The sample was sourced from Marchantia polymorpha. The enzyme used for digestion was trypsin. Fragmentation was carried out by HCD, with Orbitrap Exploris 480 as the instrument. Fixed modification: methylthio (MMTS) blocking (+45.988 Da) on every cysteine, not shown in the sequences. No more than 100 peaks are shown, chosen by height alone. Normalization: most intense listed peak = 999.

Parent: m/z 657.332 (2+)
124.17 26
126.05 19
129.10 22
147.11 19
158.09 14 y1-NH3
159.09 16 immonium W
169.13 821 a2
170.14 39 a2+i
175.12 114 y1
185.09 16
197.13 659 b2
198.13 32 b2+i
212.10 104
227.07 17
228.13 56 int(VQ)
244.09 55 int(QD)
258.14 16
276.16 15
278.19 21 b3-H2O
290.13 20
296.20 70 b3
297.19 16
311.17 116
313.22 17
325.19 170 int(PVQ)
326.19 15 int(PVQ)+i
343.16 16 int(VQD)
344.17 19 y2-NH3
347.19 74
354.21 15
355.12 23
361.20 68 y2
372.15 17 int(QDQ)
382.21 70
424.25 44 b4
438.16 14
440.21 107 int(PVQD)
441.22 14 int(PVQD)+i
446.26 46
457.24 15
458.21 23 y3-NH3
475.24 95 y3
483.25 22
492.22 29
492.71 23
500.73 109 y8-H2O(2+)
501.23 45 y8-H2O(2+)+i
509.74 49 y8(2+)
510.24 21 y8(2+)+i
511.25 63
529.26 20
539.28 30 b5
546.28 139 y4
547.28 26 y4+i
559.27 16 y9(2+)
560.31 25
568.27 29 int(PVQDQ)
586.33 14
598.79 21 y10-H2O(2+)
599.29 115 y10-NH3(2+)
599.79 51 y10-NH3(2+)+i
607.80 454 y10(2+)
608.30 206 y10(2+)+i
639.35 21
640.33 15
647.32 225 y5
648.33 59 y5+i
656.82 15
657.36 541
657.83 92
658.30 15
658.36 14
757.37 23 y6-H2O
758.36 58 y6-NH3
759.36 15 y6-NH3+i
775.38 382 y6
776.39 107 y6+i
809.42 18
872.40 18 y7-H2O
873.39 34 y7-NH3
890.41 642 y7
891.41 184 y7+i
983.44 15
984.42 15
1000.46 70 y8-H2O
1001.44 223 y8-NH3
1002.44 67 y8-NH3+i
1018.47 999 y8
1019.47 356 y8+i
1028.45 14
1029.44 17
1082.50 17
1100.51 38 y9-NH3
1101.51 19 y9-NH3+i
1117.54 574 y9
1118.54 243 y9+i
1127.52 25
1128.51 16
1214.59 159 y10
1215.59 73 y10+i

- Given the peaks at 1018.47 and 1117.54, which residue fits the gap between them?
  A difference of 99.07 is observed; it matches valine (V), residue mass 99.07.

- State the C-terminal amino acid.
  R, that is, arginine.

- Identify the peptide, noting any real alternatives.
  VPVQDQTANWR
Estimated confidence: very strong, 99%

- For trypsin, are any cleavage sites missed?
  No missed cleavages.

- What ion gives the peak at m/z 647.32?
  m/z 647.32 is y5: the last 5 residues (TANWR), charge 1+.

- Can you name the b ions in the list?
  b2, b3, b4 and b5.